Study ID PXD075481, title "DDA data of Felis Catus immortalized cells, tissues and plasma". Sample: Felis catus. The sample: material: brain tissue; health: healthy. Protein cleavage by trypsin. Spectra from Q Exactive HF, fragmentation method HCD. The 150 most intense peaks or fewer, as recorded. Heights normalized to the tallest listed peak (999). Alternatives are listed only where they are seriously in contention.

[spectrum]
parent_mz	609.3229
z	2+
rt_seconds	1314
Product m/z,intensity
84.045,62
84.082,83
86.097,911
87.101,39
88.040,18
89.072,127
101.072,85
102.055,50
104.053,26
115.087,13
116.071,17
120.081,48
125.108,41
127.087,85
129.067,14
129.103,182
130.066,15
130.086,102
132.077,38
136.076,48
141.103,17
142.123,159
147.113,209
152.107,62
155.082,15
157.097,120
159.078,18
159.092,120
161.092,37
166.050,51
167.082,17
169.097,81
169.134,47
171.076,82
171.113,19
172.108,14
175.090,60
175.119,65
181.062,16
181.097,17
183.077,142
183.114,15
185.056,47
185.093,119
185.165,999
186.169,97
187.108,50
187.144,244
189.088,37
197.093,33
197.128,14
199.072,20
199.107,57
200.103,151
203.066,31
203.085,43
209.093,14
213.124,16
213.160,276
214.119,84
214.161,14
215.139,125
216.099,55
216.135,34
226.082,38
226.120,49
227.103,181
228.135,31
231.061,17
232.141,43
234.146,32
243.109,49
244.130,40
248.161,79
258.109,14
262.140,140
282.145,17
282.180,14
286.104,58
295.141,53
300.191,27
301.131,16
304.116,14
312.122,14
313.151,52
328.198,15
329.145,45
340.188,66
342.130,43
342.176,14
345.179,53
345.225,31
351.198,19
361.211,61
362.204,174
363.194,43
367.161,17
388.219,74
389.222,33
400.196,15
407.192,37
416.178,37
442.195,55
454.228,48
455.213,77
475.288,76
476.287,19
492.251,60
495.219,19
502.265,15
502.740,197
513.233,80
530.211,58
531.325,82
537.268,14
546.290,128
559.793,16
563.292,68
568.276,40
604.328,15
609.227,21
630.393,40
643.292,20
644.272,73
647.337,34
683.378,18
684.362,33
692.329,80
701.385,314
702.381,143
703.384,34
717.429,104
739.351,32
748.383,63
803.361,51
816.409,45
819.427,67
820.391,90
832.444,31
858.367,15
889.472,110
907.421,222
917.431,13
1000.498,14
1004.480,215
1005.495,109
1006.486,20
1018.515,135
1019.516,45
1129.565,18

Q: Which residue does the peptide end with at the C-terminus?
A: Arginine [R].

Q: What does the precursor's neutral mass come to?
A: The calculation (m/z − 1.00728) × 2 returns 1216.631 Da.

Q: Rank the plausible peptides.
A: AQEGDSVSVIGR, 90%

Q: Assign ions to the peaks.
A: y1 at 175.119, y2 at 232.141, y3 at 345.225, y5 at 531.325, y6 at 630.393, y7 at 717.429, y9 at 889.472, y10 at 1018.515, b2 at 200.103, b3 at 329.145, y3-17 at 328.198, y10-18 at 1000.498, b2-17 at 183.077, b3-17 at 312.122, a2 at 172.108, immonium E-18 at 84.045, immonium L/I at 86.097, immonium D at 88.040, immonium Q at 101.072, immonium E at 102.055, immonium L/I iso1 at 87.101, y10 iso1 at 1019.516
Likely also present: LVSTDPEINTK, charge 2, m/z 608.82; its peaks: y1 at 147.113, b2 at 213.160, y2 at 248.161, b3 at 300.191, y3 at 362.204, y4 at 475.288, y5 at 604.328, y6 at 701.385, y7 at 816.409